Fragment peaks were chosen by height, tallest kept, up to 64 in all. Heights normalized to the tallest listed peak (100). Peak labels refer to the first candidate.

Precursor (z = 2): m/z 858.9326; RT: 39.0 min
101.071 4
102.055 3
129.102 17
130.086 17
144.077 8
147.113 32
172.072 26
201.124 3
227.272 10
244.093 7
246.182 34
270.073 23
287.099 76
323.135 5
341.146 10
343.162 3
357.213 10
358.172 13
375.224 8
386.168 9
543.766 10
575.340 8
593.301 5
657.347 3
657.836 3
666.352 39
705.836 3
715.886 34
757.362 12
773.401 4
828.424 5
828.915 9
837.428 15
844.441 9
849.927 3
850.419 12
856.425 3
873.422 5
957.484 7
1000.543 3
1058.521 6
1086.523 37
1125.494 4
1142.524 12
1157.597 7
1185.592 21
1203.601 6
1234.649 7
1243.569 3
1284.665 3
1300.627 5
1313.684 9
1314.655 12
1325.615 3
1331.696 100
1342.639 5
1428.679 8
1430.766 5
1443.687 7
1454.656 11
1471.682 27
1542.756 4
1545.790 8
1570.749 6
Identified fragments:
Q immonium 101.071
E immonium 102.055
y1-H2O 129.102
y1-NH3 130.086
a1 144.077
y1 147.113
b1 172.072
int TV 201.124
y2 246.182
b2-NH3 270.073
b2 287.099
y3-H2O 357.213
a3 358.172
y3 375.224
b3 386.168
y5 575.340
y12-H2O++ 657.347
y12-NH3++ 657.836
y12++ 666.352
y13++ 715.886
y14++ 773.401
y8 844.441
prec-H2O++ 849.927
prec-NH3++ 850.419
b7 873.422
y9 1000.543
b10-NH3 1125.494
b10 1142.524
y11 1234.649
b11 1243.569
y12-H2O 1313.684
b12-NH3 1325.615
y12 1331.696
b12 1342.639
y13 1430.766
a13 1443.687
b13-NH3 1454.656
b13 1471.682
a14 1542.756
y14 1545.790
b14 1570.749
Ranked matches:
  [Carbamyl]-QDVPSFRPGDTVEVK (0.80)

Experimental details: The peptides come from proteins digested with trypsin. The experiment used HCD for fragmentation.